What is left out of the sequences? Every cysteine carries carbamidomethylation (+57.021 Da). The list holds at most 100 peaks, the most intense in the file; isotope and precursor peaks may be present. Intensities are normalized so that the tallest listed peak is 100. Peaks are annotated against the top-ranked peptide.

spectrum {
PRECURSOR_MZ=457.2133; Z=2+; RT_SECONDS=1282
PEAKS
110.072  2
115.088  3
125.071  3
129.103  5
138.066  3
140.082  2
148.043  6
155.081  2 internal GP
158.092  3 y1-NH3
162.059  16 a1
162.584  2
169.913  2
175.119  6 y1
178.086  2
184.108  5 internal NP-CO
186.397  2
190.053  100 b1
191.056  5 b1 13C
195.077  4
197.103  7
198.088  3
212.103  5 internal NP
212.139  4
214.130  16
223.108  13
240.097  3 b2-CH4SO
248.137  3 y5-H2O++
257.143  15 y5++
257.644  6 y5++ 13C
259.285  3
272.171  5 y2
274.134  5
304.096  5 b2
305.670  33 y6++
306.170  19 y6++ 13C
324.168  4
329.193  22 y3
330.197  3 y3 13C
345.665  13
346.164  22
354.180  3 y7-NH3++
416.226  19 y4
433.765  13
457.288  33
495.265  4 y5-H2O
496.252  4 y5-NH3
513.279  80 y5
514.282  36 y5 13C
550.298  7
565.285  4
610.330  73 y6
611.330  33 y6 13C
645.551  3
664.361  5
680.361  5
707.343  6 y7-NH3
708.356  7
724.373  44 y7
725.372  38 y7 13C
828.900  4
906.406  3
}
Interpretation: [Acetyl]-M[Oxidation]NPPSGPR, 99%
Formula: C37H60N12O13S; Calculated mass: 912.4124 Da; Precursor mass error: -0.3 ppm; From protein: Melanopsin (OPN4, Q9UHM6); Measured neutral mass: 912.412 Da

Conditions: The material is from Homo sapiens. The enzyme used for digestion was trypsin. The technique used to fragment the peptides was HCD.